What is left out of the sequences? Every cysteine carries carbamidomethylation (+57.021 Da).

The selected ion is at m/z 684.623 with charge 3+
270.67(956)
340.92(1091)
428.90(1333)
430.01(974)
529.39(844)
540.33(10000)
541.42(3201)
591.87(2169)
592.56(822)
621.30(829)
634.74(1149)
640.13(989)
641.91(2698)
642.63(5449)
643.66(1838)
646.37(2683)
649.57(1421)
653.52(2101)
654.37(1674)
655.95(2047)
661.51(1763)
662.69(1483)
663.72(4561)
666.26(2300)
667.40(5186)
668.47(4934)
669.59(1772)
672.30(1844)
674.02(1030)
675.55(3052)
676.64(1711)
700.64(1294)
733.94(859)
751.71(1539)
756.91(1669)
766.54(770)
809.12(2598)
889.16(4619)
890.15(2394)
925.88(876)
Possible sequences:
#1 DCCDYQHGYSIIPMHR | 0.90
Formula: C86H126N26O27S3; Monoisotopic mass: 2050.8448 Da; Share of listed intensity explained: 33%; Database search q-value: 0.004; Measured neutral mass: 2050.847 Da; Residues the ladder does not order: D1-C2, Y5-S10, P13-R16
Peak labels: 540.33 -> y4, 270.67 -> y4++, 653.52 -> y5, 766.54 -> y6, 751.71 -> y12++, 809.12 -> y13++, 889.16 -> y14++, 700.64 -> b11++, 756.91 -> b12++, 634.74 -> b10-H2O++, 541.42 -> y4 M+1

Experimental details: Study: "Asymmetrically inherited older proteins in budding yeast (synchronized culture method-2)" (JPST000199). Material from Saccharomyces cerevisiae was analysed. Experimental condition: run type: fraction series; material: daughter cells; time: one synchronized cell cycle from virgin G1 cells; fraction: 14. Protease used: trypsin. The mass spectrometer used for acquisition was LTQ Orbitrap. MS2 resolution: low (0.5 m/z tolerance).